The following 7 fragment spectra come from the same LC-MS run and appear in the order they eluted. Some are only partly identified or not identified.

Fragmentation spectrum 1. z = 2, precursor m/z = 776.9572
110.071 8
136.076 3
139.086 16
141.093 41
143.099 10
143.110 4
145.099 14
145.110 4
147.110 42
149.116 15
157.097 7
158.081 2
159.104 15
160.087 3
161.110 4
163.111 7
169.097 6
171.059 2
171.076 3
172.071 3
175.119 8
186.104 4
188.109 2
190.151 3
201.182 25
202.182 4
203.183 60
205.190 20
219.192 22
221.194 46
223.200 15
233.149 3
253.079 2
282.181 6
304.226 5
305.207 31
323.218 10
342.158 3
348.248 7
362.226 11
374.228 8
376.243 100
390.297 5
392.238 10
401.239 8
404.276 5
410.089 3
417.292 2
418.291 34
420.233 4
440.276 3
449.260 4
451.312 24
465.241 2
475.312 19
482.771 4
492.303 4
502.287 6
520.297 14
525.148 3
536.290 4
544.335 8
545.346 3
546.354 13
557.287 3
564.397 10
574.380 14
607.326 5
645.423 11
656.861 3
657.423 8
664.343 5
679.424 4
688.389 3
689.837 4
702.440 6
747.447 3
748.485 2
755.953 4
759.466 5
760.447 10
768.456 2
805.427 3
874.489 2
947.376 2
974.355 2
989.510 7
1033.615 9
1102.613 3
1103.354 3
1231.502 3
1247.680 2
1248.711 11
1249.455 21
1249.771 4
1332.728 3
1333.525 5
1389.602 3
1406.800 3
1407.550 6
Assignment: [+304.2054]-SQPASVDLK[+304.2054], probability 70%
Peak identities:
451.312 → y1
520.297 → b2
564.397 → y2
392.238 → b1
1033.615 → y7
989.510 → b7
502.287 → b2-H2O
679.424 → y3
492.303 → a2
1102.613 → b8
688.389 → b4
874.489 → b6
768.456 → p-NH3^2

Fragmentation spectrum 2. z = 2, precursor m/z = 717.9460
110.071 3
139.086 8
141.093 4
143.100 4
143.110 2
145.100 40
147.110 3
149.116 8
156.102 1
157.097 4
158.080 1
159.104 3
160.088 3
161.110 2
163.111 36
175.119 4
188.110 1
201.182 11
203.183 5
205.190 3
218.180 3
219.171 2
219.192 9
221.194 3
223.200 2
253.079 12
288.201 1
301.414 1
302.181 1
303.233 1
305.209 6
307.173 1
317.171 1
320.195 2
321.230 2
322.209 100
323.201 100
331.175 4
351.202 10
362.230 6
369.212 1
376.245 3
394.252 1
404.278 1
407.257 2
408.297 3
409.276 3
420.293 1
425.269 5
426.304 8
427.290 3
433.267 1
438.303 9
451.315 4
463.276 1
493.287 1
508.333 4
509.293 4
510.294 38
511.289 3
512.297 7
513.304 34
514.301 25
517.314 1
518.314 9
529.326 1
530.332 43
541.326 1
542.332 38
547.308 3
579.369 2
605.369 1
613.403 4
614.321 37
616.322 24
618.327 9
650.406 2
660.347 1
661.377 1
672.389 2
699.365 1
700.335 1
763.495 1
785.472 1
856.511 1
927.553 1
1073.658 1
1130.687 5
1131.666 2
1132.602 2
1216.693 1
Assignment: [+304.2054]-GPGGVLAAGK[+304.2054], probability 60%
Peak identities:
362.230 → b1
305.209 → whole tag
451.315 → y1
508.333 → y2
672.389 → b5
650.406 → y4
579.369 → y3
856.511 → b7
763.495 → y5
1073.658 → y9
927.553 → b8
785.472 → b6

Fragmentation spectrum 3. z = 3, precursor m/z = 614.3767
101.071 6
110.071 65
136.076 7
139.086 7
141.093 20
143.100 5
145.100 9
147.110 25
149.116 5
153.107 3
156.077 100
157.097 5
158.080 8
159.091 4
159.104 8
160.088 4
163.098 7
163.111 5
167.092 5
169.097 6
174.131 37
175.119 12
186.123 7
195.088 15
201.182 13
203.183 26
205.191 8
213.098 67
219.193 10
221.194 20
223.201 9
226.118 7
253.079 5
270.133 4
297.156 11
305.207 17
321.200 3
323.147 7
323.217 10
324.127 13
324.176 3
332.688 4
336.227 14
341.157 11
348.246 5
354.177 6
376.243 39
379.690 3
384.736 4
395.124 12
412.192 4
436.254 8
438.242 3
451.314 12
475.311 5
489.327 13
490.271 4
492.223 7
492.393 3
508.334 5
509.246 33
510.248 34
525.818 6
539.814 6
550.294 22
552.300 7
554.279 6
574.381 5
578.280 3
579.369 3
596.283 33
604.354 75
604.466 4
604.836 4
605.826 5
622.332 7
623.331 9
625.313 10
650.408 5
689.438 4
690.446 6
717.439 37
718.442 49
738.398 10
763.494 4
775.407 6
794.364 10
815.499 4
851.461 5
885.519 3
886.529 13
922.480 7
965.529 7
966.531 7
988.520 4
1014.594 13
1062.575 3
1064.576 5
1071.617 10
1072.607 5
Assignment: [+304.2054]-AVVHGPGGVLAAGK[+304.2054], probability 90%
PTMs: an iTRAQ 8-plex tag on the N-terminus and an iTRAQ 8-plex tag on K14 | Molecular formula: C69[13C]14H141N23[15N]2O21 | Monoisotopic mass: 1840.1144 Da | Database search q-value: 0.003 | Species: Penaeus vannamei
Peak identities:
110.071 → imm. H
376.243 → b1
451.314 → y1
539.814 → b9^2
348.246 → a1
475.311 → b2
508.334 → y2
650.408 → y4
574.381 → b3
384.736 → b5^2
763.494 → y5
490.271 → b8^2
579.369 → y3

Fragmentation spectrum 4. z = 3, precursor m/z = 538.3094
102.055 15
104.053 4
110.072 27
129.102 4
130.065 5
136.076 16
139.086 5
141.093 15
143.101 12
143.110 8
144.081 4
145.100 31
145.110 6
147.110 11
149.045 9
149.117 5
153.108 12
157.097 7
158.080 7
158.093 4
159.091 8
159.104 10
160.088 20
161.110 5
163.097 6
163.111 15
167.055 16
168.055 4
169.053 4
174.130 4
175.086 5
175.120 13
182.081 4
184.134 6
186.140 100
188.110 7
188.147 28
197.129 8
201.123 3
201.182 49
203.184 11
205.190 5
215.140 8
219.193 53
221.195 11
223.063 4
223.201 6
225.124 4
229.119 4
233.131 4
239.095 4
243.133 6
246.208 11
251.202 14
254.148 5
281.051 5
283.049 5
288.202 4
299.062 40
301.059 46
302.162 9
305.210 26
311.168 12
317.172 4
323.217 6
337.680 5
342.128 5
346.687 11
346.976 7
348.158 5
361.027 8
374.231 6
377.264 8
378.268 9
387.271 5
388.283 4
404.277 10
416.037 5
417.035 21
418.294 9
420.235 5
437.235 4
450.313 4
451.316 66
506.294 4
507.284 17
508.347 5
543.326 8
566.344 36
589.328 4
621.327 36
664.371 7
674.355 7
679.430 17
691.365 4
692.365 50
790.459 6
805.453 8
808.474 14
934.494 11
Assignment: [+304.2054]-W[+15.9949]NAIELDK[+304.2054], probability 90%
PTMs: an iTRAQ 8-plex tag on the N-terminus, oxidation on W1 and an iTRAQ 8-plex tag on K8 | Molecular formula: C59[13C]14H117N17[15N]2O21 | Monoisotopic mass: 1611.9082 Da | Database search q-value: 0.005
Peak identities:
451.316 → y1
692.365 → b3
621.327 → b2
566.344 → y2
305.210 → whole tag
507.284 → b1
679.430 → y3
102.055 → imm. E
808.474 → y4
934.494 → b5
805.453 → b4
159.091 → imm. W
674.355 → b3-H2O
664.371 → a3
790.459 → y4-H2O

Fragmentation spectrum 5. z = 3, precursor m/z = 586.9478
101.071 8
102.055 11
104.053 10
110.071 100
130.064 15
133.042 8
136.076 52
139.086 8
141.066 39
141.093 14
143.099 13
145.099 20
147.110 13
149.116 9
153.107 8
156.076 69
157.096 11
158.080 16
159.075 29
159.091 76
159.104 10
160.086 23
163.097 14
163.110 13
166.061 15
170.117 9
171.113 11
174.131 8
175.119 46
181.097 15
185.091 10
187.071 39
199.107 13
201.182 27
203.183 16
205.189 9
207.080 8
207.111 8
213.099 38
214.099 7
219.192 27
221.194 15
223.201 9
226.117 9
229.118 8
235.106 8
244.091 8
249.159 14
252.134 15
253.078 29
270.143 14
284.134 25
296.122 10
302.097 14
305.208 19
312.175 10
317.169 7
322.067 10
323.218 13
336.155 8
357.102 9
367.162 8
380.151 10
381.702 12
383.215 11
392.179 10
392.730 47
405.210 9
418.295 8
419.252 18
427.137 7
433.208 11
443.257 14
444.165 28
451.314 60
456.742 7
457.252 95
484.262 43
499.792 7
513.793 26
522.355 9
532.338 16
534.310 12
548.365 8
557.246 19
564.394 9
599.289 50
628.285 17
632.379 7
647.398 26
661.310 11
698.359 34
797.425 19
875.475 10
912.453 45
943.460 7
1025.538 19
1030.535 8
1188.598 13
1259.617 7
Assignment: ADDPTAYIDVVDTAHR, probability 99%
PTMs: none | Molecular formula: C75H115N21O28 | Monoisotopic mass: 1757.8220 Da | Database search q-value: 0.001
Peak identities:
110.071 → imm. H
136.076 → imm. Y
599.289 → y5
175.119 → y1
912.453 → y8
484.262 → y4
187.071 → b2
698.359 → y6
159.075 → a2
797.425 → y7
1025.538 → y9
252.134 → internal PTA-H2O
302.097 → b3
270.143 → internal PTA
1188.598 → y10
433.208 → internal PTAY
383.215 → y3
312.175 → y2
392.179 → internal YID
336.155 → internal TAY

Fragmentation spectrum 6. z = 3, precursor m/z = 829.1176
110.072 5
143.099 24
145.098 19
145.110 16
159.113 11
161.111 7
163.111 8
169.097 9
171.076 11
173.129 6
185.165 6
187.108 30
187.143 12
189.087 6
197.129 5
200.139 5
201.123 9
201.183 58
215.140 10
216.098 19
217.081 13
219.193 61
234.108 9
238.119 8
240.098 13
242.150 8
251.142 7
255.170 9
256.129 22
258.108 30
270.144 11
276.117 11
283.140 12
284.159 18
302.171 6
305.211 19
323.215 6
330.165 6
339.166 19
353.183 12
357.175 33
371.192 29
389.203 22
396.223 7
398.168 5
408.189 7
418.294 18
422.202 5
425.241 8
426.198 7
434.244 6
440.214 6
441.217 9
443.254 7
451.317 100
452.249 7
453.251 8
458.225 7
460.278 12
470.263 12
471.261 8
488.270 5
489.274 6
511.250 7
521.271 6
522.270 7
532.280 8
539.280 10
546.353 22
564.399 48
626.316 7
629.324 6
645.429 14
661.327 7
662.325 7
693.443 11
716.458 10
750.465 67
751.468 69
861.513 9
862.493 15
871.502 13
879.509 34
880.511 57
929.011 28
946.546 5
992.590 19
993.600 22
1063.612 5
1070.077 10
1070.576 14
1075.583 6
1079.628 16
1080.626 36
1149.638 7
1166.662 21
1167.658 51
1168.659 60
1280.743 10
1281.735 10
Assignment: [+304.2054]-LQVATEESFK[+304.2054]DPANIQS, probability 90%
PTMs: an iTRAQ 8-plex tag on the N-terminus and an iTRAQ 8-plex tag on K10 | Molecular formula: C95[13C]14H177N27[15N]2O36 | Monoisotopic mass: 2484.3321 Da | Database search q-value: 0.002 | Species: Penaeus vannamei
Peak identities:
929.011 → b11^2
546.353 → b2
216.098 → y2-H2O
305.211 → whole tag
418.294 → b1
862.493 → b10-H2O^2
645.429 → b3
1070.576 → b14^2+i
217.081 → y2-NH3
871.502 → b10^2
716.458 → b4
1070.077 → b14^2
234.108 → y2
330.165 → y3-NH3
629.324 → y6
1075.583 → b7
946.546 → b6

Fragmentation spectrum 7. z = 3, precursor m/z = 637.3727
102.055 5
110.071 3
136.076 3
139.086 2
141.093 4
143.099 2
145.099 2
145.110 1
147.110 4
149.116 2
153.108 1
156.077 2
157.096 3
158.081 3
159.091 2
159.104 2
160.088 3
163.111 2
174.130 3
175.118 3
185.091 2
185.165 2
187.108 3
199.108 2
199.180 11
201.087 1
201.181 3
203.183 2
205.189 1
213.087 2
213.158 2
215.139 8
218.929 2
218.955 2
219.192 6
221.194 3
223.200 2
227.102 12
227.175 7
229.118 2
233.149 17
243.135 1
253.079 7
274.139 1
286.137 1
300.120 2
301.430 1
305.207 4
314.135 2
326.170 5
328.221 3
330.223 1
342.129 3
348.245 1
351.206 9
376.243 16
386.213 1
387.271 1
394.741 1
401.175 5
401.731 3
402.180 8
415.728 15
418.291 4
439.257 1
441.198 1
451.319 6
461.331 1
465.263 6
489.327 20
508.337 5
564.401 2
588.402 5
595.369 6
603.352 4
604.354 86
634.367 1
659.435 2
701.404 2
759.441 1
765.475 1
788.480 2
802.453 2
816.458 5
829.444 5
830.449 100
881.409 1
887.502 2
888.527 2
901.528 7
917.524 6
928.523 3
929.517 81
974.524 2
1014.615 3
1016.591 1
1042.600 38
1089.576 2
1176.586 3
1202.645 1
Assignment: [+304.2054]-LAVAEEVEGLSGK[+304.2054], probability 90%
PTMs: an iTRAQ 8-plex tag on the N-terminus and an iTRAQ 8-plex tag on K13 | Molecular formula: C70[13C]14H144N20[15N]2O27 | Monoisotopic mass: 1909.0982 Da | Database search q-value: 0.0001 | Species: Penaeus vannamei
Peak identities:
489.327 → b2
451.319 → y1
595.369 → y3
917.524 → b6
588.402 → b3
102.055 → imm. E
508.337 → y2
418.291 → b1
788.480 → b5
659.435 → b4
461.331 → a2
439.257 → y6-NH3^2
1016.591 → b7
1202.645 → b9
765.475 → y5

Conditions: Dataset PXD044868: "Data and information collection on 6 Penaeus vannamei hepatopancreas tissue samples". The sample material stems from Penaeus vannamei. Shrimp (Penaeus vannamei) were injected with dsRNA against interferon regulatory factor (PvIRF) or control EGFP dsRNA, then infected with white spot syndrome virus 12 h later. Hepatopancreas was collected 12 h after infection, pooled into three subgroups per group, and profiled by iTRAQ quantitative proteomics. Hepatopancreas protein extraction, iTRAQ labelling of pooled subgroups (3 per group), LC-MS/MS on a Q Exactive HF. The sample: material: hepatopancreas; treatment: white spot syndrome virus infection; time: 12 h post infection. The proteins underwent trypsin digestion. The mass spectrometer used for acquisition was Q Exactive HF.